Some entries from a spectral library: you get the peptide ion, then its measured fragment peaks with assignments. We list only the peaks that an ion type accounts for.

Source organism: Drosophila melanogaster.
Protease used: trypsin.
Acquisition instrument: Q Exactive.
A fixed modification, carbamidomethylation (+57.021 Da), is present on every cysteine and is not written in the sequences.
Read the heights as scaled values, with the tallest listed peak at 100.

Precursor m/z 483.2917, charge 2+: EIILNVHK
> 102.055 12 a1
> 110.071 31 immonium H
> 129.102 32 y1-H2O
> 130.086 11 y1-NH3
> 147.113 17 y1
> 215.139 100 a2
> 225.123 8 b2-H2O
> 243.134 25 b2
> 266.161 18 y2-H2O
> 284.172 49 y2
> 341.218 8 internal ILN
> 351.175 6 internal NVH
> 383.238 9 y3
> 497.284 33 y4
> 610.368 73 y5
> 723.452 28 y6
Reliability: 99%

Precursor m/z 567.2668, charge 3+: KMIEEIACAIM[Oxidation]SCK
> 102.055 15 immonium E
> 129.102 67 y1-H2O
> 130.086 19 y1-NH3
> 133.043 72 immonium C(cam)
> 147.113 39 y1
> 307.142 17 y2
> 394.176 40 y3
> 541.210 100 y4
> 590.293 15 y5-CH4SO
> 631.312 96 b5
> 654.293 93 y5
> 725.330 67 y6
> 744.394 81 b6
> 815.435 72 b7
> 821.367 31 y7-CH4SO
> 885.353 48 y7
> 892.401 15 y8-CH4SO
> 956.391 19 y8
Reliability: 99%

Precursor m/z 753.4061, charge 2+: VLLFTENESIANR
> 102.055 5 immonium E
> 120.081 18 immonium F
> 175.119 7 y1
> 185.165 30 a2
> 201.123 5 internal SI
> 213.160 83 b2
> 233.166 11 internal LF-CO
> 261.159 6 internal LF
> 326.245 15 b3
> 360.198 17 y3
> 560.317 26 y5
> 638.821 21 y11-NH3 2+
> 786.377 7 y7-NH3
> 803.399 21 y7
> 914.442 7 y8-H2O
> 932.440 19 y8
> 1033.493 100 y9
> 1180.551 65 y10
> 1293.622 10 y11
Reliability: 90%